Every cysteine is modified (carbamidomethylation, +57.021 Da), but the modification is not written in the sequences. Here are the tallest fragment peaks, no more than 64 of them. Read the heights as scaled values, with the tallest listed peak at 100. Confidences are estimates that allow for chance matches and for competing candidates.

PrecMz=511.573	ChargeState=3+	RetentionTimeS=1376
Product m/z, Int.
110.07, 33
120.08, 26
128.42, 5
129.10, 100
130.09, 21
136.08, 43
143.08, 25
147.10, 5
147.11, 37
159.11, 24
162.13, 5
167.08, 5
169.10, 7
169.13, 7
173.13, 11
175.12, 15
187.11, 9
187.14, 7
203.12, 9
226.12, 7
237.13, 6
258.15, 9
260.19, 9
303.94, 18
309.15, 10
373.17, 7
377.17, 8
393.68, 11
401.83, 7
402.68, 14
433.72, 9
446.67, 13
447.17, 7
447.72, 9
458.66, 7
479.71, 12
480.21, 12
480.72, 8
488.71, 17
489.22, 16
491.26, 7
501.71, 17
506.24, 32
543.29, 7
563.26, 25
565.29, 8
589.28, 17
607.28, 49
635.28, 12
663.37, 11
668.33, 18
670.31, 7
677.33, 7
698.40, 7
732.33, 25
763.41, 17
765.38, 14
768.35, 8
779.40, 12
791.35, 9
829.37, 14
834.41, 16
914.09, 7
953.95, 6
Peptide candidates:
  RSFDTPPPPM[Oxidation]DEK (near certain)
Chemical formula: C66H101N17O23S | Calculated mass: 1531.6977 Da | Intensity explained: 42% | Cleavages seen: 6 of 12 | Source protein: Phosphoglycerate mutase 2 (Pgam2, O70250) | Precursor neutral mass: 1531.697 Da | Order not shown by the fragments: R1-D4, P9-E12
Peak labels:
y1 147.11
y5 635.28
y6 732.33
y7 829.37
b4 506.24
b5 607.28
y1-H2O 129.10
y1-NH3 130.09
y2-H2O 258.15
y3-H2O 373.17
y6-CH4SO 668.33
y7-CH4SO 765.38
b5-H2O 589.28
b10-NH3++ 563.26
Imm-F 120.08

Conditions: This one is from Mus musculus. Enzyme used for proteolysis: trypsin. Acquisition details: instrument Q Exactive HF, fragmentation HCD.